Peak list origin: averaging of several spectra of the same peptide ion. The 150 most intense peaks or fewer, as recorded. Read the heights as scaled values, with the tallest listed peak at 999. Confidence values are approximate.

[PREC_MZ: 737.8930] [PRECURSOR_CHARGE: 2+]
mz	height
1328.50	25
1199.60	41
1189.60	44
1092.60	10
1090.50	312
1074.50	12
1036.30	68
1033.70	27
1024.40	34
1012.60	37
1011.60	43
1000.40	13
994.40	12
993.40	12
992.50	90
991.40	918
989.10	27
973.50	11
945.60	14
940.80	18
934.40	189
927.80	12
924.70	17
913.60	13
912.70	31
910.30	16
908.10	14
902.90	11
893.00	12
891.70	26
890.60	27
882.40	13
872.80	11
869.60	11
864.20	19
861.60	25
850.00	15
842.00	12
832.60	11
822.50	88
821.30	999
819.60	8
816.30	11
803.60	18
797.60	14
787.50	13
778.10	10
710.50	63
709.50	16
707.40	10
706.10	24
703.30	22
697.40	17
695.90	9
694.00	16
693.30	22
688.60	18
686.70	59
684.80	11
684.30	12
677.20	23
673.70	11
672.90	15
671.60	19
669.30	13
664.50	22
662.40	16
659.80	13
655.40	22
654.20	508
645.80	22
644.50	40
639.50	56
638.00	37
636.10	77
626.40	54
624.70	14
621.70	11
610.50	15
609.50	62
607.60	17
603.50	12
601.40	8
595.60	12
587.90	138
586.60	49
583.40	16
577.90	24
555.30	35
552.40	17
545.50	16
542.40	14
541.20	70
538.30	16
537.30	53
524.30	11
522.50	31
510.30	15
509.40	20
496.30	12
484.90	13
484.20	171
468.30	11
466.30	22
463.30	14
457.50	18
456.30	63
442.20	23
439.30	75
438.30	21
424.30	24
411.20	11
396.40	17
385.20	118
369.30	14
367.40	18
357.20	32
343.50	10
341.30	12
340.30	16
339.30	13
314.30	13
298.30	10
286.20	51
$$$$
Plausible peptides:
  ADVVVGLPDGLYEK: 99%
Modifications: none
Elemental formula: C67H107N15O22
Calculated monoisotopic mass: 1473.7715 Da
Cleavages seen: 7 of 13
Protein: Damage-control phosphatase SPAC806.04c (SPAC806.04c, Q9UT55)
Organism: Schizosaccharomyces pombe
Stretches of unproven order: A1-V3, P8-Y12
Fragment annotation: b3+ 286.20 | a4+ 357.20 | b4+ 385.20 | a5+ 456.30 | b5-H2O+ 466.30 | b5+ 484.20 | b6+ 541.20 | a7+ 626.40 | b7+ 654.20 | y7+ 821.30 | y8+ 934.40 | y9+ 991.40 | y9+ isotope 992.50 | y10+ 1090.50 | y11+ 1189.60 | b12+ 1199.60 | b13+ 1328.50

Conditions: The biological material was derived from Schizosaccharomyces pombe. Fragmentation type: CID. Expect fragment mass errors of up to 0.5 m/z.